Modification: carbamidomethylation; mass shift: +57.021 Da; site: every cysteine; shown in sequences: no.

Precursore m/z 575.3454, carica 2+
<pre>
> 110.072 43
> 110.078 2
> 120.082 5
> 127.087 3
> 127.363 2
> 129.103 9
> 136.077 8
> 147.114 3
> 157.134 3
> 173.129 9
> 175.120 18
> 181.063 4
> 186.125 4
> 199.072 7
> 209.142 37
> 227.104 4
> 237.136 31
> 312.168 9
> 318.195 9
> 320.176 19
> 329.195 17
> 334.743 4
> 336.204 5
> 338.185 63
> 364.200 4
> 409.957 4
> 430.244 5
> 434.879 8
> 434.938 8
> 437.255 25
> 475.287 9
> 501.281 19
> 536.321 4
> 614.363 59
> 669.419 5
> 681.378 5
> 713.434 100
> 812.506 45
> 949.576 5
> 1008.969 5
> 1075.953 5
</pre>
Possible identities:
1. TVHVVIATPGR | 0.99
Modified residues: none | Precursor error: +8.4 ppm | Explained intensity: 82% | Protein match: Probable ATP-dependent RNA helicase DDX6 (DDX6, P26196) | Position in protein: 215-225 | Observed mass: 1148.676 Da
Peaks accounted for:
110.072,H immonium
173.129,a2
175.120,y1
209.142,VH-CO internal
237.136,VH internal
312.168,y3-NH3
320.176,b3-H2O
329.195,y3
336.204,VHV internal
338.185,b3
430.244,y4
437.255,b4
475.287,y9++
501.281,y5
536.321,b5
614.363,y6
713.434,y7
812.506,y8
949.576,y9

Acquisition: Sample species: Homo sapiens. Fragmentation mode: HCD.